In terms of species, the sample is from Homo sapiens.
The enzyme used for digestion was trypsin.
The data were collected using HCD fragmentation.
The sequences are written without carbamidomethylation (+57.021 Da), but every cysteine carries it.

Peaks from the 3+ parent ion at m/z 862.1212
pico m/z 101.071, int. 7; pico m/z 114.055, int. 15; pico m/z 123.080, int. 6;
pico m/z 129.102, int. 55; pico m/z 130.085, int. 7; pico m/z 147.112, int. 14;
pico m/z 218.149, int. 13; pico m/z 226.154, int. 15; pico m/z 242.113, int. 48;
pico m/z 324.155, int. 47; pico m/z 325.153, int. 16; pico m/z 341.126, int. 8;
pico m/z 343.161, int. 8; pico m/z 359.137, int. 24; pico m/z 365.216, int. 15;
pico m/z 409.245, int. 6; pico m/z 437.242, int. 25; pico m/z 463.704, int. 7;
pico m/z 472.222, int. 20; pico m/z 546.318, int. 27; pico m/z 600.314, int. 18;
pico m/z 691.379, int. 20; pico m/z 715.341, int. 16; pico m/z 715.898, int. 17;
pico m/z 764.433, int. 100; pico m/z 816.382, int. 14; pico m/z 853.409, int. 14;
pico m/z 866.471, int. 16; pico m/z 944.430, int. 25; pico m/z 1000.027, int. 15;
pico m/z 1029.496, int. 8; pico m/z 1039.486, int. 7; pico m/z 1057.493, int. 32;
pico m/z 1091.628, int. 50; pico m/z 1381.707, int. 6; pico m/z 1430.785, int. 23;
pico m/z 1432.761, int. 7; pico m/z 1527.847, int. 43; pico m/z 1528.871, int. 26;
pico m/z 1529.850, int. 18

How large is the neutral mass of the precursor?
The expression (m/z − 1.00728) × 3 evaluates to 2583.342 Da.

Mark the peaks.
* 101.07 = immonium Q
* 114.06 = b1
* 129.10 = y1-H2O
* 130.09 = y1-NH3
* 147.11 = y1
* 218.15 = y2
* 226.15 = internal-KP
* 242.11 = b2
* 324.16 = internal-PPE
* 325.15 = b3-H2O
* 341.13 = internal-PTC-H2O
* 343.16 = b3
* 359.14 = internal-PTC
* 365.22 = y3
* 463.70 = b8-H2O^2
* 472.22 = internal-PTCI
* 546.32 = y9^2
* 715.90 = y12^2
* 764.43 = y13^2
* 866.47 = y7
* 944.43 = b8
* 1000.03 = y17^2
* 1029.50 = a9
* 1039.49 = b9-H2O
* 1057.49 = b9
* 1091.63 = y9
* 1430.79 = y12
* 1527.85 = y13

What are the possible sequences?
[+42.0106]-AQTDKPTCIPPELPKMLKEFAK
Est. probability: 99%

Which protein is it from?
Ropporin-1A (ROPN1, Q9HAT0), residues 2 to 23; the same sequence is also encoded elsewhere (other genes: 1).

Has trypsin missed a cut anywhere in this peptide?
The count is 2, after K15 and K18.

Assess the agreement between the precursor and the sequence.
Theoretical m/z = 862.1220, thus error = -0.9 ppm.